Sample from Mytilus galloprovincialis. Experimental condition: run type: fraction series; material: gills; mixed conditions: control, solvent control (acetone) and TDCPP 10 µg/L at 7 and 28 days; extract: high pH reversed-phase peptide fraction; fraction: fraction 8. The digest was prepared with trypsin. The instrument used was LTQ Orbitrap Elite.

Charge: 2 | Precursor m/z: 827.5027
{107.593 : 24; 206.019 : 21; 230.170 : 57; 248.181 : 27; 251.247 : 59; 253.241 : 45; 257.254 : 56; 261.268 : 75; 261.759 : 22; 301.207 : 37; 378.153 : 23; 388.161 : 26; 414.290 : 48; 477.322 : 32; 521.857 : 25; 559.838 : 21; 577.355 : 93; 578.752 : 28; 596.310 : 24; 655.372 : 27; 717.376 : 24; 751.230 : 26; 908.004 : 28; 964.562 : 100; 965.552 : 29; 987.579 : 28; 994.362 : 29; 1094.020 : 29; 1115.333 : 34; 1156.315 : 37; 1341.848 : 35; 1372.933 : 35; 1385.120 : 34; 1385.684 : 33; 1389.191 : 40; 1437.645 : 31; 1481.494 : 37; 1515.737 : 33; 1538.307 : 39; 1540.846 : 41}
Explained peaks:
  230.170 tag ion
  301.207 b1
  414.290 b2
  477.322 y2
  577.355 b3
  964.562 y6
Candidates:
1. [TMT6plex]-ALYIPNIYTK[TMT6plex], probability 95%
Elemental formula: C74[13C]8H130N14[15N]2O19 | Monoisotopic mass: 1652.9907 Da | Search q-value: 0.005 | Observed mass: 1652.991 Da